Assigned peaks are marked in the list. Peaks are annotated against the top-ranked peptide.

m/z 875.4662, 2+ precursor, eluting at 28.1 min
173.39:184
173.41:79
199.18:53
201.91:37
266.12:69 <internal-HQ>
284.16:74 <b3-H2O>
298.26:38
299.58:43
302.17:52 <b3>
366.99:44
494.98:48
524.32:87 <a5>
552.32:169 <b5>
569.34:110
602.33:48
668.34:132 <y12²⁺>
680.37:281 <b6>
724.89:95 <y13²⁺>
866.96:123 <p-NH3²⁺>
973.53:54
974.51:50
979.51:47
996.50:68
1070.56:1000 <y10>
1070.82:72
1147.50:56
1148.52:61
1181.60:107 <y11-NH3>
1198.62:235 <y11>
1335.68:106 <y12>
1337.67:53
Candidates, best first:
#1 TSLLHQPSNAINDALR (very likely)
Theoretical neutral mass: 1748.9169 Da
Precursor error: +0.5 ppm
Share of listed intensity explained: 69%
Bond coverage: 4 of 15
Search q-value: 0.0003
Protein's organism: Ferrimicrobium acidiphilum
Measured neutral mass: 1748.918 Da
Termini: one end was not made by the enzyme

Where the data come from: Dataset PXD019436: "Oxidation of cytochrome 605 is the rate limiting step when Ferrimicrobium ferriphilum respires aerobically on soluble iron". This sample is of Ferrimicrobium acidiphilum DSM 19497 origin. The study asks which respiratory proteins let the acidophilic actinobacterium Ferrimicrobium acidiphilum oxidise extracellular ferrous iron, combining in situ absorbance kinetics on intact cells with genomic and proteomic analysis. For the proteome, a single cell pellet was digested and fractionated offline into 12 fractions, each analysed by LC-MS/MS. Conditions of this sample: run type: fraction series; strain: DSM 19497; material: cells; fraction: basic reverse phase fraction 11. Proteolytic enzyme: trypsin. Spectra were acquired by HCD fragmentation; the instrument was Orbitrap Fusion.